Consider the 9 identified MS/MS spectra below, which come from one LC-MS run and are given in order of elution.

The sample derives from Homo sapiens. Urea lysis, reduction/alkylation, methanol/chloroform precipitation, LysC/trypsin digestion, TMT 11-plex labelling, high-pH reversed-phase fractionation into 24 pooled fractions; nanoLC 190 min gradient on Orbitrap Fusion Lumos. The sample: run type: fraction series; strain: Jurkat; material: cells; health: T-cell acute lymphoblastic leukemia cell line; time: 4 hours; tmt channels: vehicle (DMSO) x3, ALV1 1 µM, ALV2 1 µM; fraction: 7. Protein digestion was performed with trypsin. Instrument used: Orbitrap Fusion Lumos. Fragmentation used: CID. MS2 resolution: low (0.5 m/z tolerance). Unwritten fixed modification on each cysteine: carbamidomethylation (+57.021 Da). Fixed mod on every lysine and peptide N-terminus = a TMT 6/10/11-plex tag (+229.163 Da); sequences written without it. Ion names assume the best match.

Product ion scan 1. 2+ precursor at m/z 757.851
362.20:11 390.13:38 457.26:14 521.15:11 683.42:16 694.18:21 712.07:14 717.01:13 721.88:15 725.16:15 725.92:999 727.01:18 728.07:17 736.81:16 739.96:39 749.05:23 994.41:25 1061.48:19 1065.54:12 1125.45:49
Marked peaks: 1125.45 -> y9, 390.13 -> b1, 994.41 -> b6, 362.20 -> a1, 749.05 -> prec-H2O^2
Suggested sequence: CPYSQEAM[Oxidation]QR (confidence 90%)
Cleavages seen: 2 of 9

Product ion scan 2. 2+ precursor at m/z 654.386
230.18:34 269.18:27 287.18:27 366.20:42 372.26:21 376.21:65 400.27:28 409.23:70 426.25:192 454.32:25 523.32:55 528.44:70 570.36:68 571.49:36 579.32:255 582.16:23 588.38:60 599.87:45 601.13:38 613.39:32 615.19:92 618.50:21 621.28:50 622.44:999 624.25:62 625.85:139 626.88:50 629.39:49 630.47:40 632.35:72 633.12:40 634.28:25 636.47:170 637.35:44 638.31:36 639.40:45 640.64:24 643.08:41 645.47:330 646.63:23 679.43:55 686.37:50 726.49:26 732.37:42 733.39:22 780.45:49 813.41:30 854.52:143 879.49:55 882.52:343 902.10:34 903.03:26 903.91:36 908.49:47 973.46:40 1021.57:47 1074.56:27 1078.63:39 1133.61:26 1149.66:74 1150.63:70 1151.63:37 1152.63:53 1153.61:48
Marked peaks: 426.25 -> y4, 622.44 -> y6, 679.43 -> y7, 780.45 -> y8, 908.49 -> y9, 1021.57 -> y10, 287.18 -> b1, 400.27 -> b2, 528.44 -> b3, 629.39 -> b4, 686.37 -> b5, 882.52 -> b7, 1133.61 -> b10, 409.23 -> y4-NH3, 372.26 -> a2, 854.52 -> a7, 645.47 -> prec-H2O^2
Suggested sequence: GLQTGPVPPGR (confidence 99%)
Cleavages seen: 7 of 10

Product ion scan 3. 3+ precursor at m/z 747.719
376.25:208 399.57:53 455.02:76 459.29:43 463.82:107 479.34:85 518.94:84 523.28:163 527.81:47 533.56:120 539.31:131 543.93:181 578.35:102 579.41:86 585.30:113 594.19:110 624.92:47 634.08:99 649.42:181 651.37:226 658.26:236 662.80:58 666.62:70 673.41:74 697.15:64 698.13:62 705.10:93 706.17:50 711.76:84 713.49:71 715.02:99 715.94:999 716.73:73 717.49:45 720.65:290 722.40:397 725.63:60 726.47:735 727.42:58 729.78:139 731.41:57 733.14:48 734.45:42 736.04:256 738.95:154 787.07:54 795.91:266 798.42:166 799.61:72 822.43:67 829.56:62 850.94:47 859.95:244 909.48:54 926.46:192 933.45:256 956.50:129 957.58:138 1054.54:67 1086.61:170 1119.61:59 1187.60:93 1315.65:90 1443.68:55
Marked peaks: 376.25 -> y1, 523.28 -> y2, 651.37 -> y3, 798.42 -> y4, 926.46 -> y5, 463.82 -> y5^2, 1054.54 -> y6, 527.81 -> y6^2, 578.35 -> y7^2, 829.56 -> b5, 957.58 -> b6, 479.34 -> b6^2, 1086.61 -> b7, 543.93 -> b7^2, 1187.60 -> b8, 594.19 -> b8^2, 1315.65 -> b9, 658.26 -> b9^2, 1443.68 -> b10, 722.40 -> b10^2, 795.91 -> b11^2, 859.95 -> b12^2, 933.45 -> b13^2, 909.48 -> y5-NH3, 585.30 -> b8-H2O^2, 713.49 -> b10-H2O^2, 787.07 -> b11-H2O^2, 850.94 -> b12-H2O^2, 649.42 -> b9-H2O^2 or b4-NH3, 799.61 -> y4+i
Suggested sequence: IHVSYQETQQM[Oxidation]QM[Oxidation]K (confidence 99%)
Cleavages seen: 9 of 13

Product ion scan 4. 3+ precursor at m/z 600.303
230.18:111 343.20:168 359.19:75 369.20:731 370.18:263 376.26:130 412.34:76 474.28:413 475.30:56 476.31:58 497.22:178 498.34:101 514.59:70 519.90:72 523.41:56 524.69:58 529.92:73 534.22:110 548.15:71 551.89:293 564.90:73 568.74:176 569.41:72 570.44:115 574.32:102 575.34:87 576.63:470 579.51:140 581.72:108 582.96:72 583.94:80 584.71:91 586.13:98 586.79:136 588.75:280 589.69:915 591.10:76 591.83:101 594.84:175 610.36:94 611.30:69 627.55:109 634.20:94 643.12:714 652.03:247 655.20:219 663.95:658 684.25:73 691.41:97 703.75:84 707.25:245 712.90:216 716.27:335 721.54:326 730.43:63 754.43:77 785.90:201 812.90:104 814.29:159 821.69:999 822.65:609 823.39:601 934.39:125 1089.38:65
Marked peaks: 369.20 -> y3, 497.22 -> y4, 610.36 -> y5, 754.43 -> y7, 343.20 -> b1, 569.41 -> b3, 523.41 -> b8^2, 551.89 -> b9^2, 652.03 -> b11^2, 716.27 -> b12^2, 812.90 -> b14^2, 412.34 -> a2, 370.18 -> y3+i
Suggested sequence: LPECGSGDGSLQPPR (confidence 90%)
Cleavages seen: 8 of 14

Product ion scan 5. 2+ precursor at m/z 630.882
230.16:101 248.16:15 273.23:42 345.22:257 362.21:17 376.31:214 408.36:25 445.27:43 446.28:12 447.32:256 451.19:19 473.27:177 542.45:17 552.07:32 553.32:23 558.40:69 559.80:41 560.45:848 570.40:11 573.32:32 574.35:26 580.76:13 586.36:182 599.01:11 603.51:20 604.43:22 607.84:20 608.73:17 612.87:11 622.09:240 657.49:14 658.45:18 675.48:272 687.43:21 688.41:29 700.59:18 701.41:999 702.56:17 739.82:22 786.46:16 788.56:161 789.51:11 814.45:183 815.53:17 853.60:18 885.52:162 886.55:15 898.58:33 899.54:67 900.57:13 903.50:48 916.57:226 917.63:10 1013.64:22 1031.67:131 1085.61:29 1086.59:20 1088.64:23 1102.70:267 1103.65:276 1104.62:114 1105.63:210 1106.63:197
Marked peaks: 376.31 -> y1, 447.32 -> y2, 560.45 -> y3, 675.48 -> y4, 788.56 -> y5, 916.57 -> y6, 345.22 -> b1, 473.27 -> b2, 586.36 -> b3, 701.41 -> b4, 814.45 -> b5, 885.52 -> b6, 898.58 -> y6-H2O, 899.54 -> y6-NH3, 445.27 -> a2, 558.40 -> a3, 622.09 -> prec-H2O^2, 702.56 -> b4+i, 789.51 -> y5+i, 815.53 -> b5+i, 886.55 -> b6+i, 900.57 -> y6-NH3+i, 917.63 -> y6+i
Suggested sequence: DQLDIAK (confidence 99%)
Cleavages seen: 6 of 6

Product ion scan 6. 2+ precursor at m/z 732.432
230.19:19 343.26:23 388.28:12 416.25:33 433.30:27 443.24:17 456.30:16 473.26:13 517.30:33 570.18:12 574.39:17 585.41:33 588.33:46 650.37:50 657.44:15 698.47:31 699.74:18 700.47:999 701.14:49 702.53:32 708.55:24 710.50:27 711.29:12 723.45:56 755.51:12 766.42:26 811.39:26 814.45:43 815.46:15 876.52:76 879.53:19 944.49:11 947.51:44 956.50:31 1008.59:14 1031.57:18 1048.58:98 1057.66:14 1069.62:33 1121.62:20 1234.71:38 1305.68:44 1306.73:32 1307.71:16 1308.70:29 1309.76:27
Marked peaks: 433.30 -> y2, 766.42 -> y5, 343.26 -> b1, 585.41 -> b3, 698.47 -> b4, 755.51 -> b5, 1031.57 -> b7, 416.25 -> y2-NH3, 723.45 -> prec-H2O^2
Suggested sequence: LIELGM[Oxidation]EGK (confidence 90%)
Cleavages seen: 5 of 8

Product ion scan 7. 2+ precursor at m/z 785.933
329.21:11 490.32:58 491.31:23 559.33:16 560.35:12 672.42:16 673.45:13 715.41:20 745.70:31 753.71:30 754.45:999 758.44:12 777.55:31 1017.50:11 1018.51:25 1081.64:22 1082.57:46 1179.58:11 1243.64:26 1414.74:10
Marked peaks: 490.32 -> y2, 329.21 -> b1, 559.33 -> b3, 672.42 -> b4, 1081.64 -> b7, 491.31 -> y2+i
Suggested sequence: VTELFM[Oxidation]DNK (confidence 90%)
Cleavages seen: 4 of 8

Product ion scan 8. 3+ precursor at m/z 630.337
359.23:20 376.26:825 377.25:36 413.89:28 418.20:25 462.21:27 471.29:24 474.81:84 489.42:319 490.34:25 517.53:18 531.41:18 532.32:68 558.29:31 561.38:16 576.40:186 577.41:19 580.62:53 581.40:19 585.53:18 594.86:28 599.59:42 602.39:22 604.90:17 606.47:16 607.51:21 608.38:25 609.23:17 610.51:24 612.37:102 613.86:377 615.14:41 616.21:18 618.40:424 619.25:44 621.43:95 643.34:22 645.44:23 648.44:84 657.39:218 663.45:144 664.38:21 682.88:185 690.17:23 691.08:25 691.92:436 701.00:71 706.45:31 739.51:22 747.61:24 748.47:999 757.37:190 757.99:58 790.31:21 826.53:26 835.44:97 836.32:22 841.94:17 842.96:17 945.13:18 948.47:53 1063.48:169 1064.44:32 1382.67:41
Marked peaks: 376.26 -> y1, 489.42 -> y2, 576.40 -> y3, 663.45 -> y4, 826.53 -> y5, 413.89 -> y5^2, 706.45 -> b4, 835.44 -> b5, 948.47 -> b6, 474.81 -> b6^2, 1063.48 -> b7, 532.32 -> b7^2, 613.86 -> b8^2, 701.00 -> b10^2, 558.29 -> y3-H2O, 645.44 -> y4-H2O, 462.21 -> y6-H2O^2, 648.44 -> b9-H2O^2, 1382.67 -> b10-H2O, 691.92 -> b10-H2O^2, 748.47 -> b11-H2O^2, 377.25 -> y1+i, 490.34 -> y2+i, 577.41 -> y3+i, 664.38 -> y4+i, 836.32 -> b5+i, 1064.44 -> b7+i
Suggested sequence: EEAFEIDYSSLK (confidence 99%)
Cleavages seen: 8 of 11

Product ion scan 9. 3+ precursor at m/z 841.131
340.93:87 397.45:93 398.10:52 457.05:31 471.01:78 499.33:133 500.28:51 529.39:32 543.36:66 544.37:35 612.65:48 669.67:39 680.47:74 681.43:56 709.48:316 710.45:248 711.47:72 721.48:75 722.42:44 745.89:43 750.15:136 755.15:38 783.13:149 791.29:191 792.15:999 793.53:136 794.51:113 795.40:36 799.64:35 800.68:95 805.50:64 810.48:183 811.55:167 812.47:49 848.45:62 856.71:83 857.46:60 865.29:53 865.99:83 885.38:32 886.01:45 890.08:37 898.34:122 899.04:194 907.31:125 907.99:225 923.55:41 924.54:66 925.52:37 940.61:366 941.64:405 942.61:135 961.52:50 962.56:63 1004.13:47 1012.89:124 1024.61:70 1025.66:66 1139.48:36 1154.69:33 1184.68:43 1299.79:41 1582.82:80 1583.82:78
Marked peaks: 499.33 -> y5, 709.48 -> y7, 810.48 -> y8, 923.55 -> y9, 1024.61 -> y10, 1184.68 -> y11, 543.36 -> b3, 680.47 -> b4, 340.93 -> b4^2, 793.53 -> b5, 397.45 -> b5^2, 940.61 -> b6, 471.01 -> b6^2, 856.71 -> b13^2, 907.31 -> b14^2, 898.34 -> b14-H2O^2 or b14-NH3^2, 500.28 -> y5+i
Suggested sequence: VTLHLFPGENCTLTPLPGVAR (confidence 99%)
Cleavages seen: 10 of 20